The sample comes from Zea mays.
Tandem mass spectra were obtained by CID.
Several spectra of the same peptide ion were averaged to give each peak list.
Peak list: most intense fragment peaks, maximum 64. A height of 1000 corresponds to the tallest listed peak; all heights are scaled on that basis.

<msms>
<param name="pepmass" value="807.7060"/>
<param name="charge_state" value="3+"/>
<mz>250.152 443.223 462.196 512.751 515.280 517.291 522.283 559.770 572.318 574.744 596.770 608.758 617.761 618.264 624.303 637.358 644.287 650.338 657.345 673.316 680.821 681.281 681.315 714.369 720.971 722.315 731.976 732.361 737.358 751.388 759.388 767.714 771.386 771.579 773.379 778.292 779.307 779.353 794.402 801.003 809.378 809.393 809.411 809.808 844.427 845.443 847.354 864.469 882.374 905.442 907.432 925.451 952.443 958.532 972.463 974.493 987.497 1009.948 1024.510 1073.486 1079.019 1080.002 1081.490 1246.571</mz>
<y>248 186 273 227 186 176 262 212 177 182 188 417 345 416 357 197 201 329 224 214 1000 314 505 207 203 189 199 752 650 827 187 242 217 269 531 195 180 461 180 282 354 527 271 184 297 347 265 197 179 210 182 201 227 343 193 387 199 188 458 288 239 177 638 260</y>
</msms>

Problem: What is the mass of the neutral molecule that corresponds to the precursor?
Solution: Taking the proton mass 1.00728 off the m/z and then multiplying by 3 gives 2420.096 Da.

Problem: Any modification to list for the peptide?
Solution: Yes. Modification list: carbamidomethylation on C1 and carbamidomethylation on C12.

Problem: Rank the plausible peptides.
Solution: C[Carbamidomethyl]VSMYHQQLSYC[Carbamidomethyl]ITQFVEK 99%

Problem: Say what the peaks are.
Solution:
* 751.388 = y6
* 1081.490 = y17^2+
* 1024.510 = y8
* 608.758 = b10-H2O^2+
* 618.264 = b10^2+ isotope
* 617.761 = b10^2+
* 650.338 = y5
* 1073.486 = b17^2+
* 522.283 = y4
* 512.751 = y8^2+
* 864.469 = y7
* 778.292 = b6
* 972.463 = y15^2+
* 779.307 = b12^2+

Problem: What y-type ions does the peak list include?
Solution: y4, y5, y6, y7, y8, y15 and y17.

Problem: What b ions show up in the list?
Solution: b6, b10, b12 and b17.

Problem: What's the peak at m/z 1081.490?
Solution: Peak at m/z 1081.490, assigned y17^2+: the last 17 residues (SMYHQQLSYCITQFVEK), charge 2+.